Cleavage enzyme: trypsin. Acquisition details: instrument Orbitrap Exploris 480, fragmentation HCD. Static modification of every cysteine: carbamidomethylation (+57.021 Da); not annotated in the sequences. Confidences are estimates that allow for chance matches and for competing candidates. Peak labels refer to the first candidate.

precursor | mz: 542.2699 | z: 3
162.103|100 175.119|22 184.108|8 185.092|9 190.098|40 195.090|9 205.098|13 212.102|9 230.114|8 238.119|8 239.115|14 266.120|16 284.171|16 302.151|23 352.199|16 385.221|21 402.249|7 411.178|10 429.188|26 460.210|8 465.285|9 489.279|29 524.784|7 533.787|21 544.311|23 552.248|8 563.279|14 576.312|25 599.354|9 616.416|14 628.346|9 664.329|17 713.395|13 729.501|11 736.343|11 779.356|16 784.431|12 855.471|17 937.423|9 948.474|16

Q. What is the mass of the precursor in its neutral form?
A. 1623.788 Da [(m/z − 1.00728) × 3].

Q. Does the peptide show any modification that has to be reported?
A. Modifications to report: none.

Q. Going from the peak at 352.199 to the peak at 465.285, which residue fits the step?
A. Difference 113.086, in line with leucine or isoleucine (L/I) (residue mass 113.084).

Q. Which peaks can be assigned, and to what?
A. {"175.119": "y1", "402.249": "y3", "489.279": "y4", "576.312": "y5", "736.343": "y6", "352.199": "b3", "465.285": "b4", "628.346": "b5", "385.221": "y3-NH3"}

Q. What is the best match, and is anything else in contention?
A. LTHLYFNCSSQVR (firm, 99%)

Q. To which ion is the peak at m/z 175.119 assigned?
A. The signal at m/z 175.119 is annotated y1: the last residue (R), charge 1+.

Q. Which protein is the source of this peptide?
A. Piwi-like protein Siwi (Siwi, A8D8P8), residues 853 to 865.

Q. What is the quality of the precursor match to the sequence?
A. m/z (calc) = 542.2682; error = +3.1 ppm.